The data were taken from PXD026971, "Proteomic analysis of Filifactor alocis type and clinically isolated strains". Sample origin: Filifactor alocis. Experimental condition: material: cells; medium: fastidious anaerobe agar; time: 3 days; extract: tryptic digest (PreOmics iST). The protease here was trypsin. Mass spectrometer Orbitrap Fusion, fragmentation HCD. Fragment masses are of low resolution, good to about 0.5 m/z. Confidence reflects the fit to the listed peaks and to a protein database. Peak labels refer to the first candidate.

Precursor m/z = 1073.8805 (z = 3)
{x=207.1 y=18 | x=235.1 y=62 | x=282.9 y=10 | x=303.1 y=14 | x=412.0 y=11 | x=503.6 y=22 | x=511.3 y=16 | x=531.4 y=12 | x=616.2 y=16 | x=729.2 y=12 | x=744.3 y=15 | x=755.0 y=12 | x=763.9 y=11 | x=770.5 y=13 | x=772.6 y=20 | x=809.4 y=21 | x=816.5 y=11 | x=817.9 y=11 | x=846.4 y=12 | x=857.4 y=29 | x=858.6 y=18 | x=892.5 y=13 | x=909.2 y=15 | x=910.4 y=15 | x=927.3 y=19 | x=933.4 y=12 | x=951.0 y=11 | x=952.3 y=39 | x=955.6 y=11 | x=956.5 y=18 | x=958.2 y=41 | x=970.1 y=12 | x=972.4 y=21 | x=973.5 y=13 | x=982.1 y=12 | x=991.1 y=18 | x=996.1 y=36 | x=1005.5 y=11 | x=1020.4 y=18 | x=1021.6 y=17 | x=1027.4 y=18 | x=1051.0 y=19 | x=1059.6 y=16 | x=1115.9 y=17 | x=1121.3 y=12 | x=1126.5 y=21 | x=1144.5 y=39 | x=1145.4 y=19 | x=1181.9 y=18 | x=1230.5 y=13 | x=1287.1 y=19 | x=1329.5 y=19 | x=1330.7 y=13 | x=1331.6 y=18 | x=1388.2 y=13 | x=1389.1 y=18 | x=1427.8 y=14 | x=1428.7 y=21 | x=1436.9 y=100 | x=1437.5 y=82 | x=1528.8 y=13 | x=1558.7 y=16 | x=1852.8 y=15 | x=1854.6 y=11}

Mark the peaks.
  616.2 y5
  744.3 y6 +Q
  857.4 y7 +I
  972.4 y8 +D
  1144.5 y10 +AT
  1329.5 y12 +GQ
  1852.8 y18
  927.3 y18(2+)
  991.1 y19(2+) +Q
  1059.6 y20(2+) +H
  1331.6 y25(2+)
  1388.2 y26(2+) +N
  1436.9 y27(2+) +P
  958.2 y27(3+)
  996.1 y28(3+) +L
  235.1 b2 +YA
  817.9 b15(2+)
  846.4 b16(2+) +G
  1126.5 y10-H2O
  982.1 y19-H2O(2+)
  1427.8 y27-H2O(2+)
  952.3 y27-H2O(3+)
  207.1 a2
  1181.9 b23(2+) or y22(2+)
  1528.8 y29(2+) or y14
  858.6 y7 M+1
  973.5 y8 M+1
  1145.4 y10 M+1
  1330.7 y12 M+1

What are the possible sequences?
* YALPNAEVMIHQPLGGAQGQATDIQIQAER: 99%

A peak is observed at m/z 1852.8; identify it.
The signal at m/z 1852.8 is annotated y18: the last 18 residues (PLGGAQGQATDIQIQAER), charge 1+.

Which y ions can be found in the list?
y5, y6, y7, y8, y10, y12, y18, y19, y20, y25, y26, y27 and y28.

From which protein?
ATP-dependent Clp protease proteolytic subunit (clpP, D6GU57), residues 115 to 144.